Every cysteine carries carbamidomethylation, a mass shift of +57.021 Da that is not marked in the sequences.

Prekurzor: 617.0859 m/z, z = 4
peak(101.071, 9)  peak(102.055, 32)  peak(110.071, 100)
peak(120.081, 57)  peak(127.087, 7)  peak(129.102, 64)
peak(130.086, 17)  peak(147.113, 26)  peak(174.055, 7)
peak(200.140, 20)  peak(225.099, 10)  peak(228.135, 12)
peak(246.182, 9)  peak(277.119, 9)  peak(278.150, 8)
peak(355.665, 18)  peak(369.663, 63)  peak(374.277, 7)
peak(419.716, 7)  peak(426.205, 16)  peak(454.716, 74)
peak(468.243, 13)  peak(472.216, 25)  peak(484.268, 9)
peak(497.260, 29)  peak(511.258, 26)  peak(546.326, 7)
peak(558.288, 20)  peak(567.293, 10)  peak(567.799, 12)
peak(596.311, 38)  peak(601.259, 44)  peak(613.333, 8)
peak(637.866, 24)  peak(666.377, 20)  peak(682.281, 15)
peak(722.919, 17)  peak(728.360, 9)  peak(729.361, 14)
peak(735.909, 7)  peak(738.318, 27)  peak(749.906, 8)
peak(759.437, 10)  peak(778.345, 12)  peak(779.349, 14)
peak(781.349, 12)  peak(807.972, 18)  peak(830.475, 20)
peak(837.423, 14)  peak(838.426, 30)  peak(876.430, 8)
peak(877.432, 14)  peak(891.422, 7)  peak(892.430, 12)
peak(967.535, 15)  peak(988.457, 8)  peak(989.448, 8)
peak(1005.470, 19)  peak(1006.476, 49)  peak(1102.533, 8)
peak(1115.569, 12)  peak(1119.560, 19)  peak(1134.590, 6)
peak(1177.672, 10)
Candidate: RAEDEHLGILGPPIHANVGDKVK 99%
Elemental formula: C108H177N33O33
Error: -1.7 ppm
Protein: Ceruloplasmin (Cp, Q61147)
Protein's organism: Mus musculus
Measured neutral mass: 2464.314 Da
Residues the ladder does not order: R1-D4, P13-I14, N17-V18, G19-D20
Peak labels: imm. H = 110.071, b8^2 = 454.716, y1-H2O = 129.102, b6^2 = 369.663, b5 = 601.259, b11^2 = 596.311, imm. E = 102.055, b6 = 738.318, y1 = 147.113, b9^2 = 511.258, b4 = 472.216, y12^2 = 637.866, y13^2 = 666.377, y8 = 830.475, y16^2 = 807.972, y14^2 = 722.919, y1-NH3 = 130.086, b7^2 = 426.205, y9 = 967.535, b10^2 = 567.799, y11 = 1177.672, y7 = 759.437, y2 = 246.182, y9^2 = 484.268, b14^2 = 749.906, y3 = 374.277, y5 = 546.326, b10 = 1134.590

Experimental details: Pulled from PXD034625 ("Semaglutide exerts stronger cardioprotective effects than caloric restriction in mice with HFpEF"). Species: Mus musculus. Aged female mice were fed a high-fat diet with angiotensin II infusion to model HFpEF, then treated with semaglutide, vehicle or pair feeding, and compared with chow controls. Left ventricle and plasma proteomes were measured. Sample details: material: blood plasma. The digest was prepared with trypsin. Method used for fragmentation: HCD.